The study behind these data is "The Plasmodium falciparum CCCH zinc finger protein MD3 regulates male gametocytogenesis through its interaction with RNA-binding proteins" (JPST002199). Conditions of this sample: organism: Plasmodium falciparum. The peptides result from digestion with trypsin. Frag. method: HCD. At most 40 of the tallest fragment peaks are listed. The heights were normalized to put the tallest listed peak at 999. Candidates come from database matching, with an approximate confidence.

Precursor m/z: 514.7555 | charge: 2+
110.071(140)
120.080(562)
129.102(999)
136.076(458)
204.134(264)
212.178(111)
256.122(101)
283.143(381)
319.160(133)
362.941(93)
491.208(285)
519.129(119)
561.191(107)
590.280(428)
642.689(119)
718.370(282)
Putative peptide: FYKVGDDGK
Certainty: 99%
Could also be: none
Molecular formula: C47H69N11O15
Calculated monoisotopic mass: 1027.4975 Da
Mass error: -1.0 ppm
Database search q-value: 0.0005
Fragment ions:
mz,ion
129.102,y1-18
120.080,imm F
136.076,imm Y
590.280,y6
283.143,a2
491.208,y5
718.370,y7
204.134,y2
319.160,y3